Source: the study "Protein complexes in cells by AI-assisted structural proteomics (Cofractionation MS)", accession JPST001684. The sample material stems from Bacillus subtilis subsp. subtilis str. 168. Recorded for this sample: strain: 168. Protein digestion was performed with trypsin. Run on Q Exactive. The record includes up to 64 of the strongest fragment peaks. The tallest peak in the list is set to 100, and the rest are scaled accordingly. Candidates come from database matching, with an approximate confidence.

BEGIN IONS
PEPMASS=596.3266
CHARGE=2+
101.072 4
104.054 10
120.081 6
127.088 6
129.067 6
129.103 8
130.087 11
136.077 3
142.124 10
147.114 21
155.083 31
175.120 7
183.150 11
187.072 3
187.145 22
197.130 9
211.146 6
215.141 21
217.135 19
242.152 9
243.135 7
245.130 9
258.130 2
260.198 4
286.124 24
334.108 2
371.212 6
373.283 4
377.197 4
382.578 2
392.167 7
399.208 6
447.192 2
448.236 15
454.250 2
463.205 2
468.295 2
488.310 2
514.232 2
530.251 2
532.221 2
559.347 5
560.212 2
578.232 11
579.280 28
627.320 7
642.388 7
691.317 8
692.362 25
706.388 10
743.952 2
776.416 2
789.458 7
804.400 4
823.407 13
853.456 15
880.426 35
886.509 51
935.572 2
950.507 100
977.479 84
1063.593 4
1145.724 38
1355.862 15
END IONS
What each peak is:
147.114,y1
260.198,y2
373.283,y3
488.310,y4
559.347,y5
706.388,y6
853.456,y7
950.507,y8
1063.593,y9
129.067,b2
242.152,b3
129.103,y1-H2O
130.087,y1-NH3
642.388,y6-CH4SO
789.458,y7-CH4SO
886.509,y8-CH4SO
101.072,a2
334.108,int(M[Oxidation]AD)
392.167,int(PFM[Oxidation])
447.192,int(M[Oxidation]ADL)
463.205,int(PFM[Oxidation]A)
578.232,int(PFM[Oxidation]AD)
691.317,int(PFM[Oxidation]ADL)
104.054,imm. M
120.081,imm. F
Leading candidate: GALPFM[Oxidation]ADLIK 99%
Modified residues: oxidation on M6 | Molecular formula: C55H90N12O15S | Calculated mass: 1190.6369 Da | Bond coverage: 9 of 10 | Species: Bacillus subtilis | Precursor neutral mass: 1190.639 Da | Residues whose order the peaks leave open: G1-A2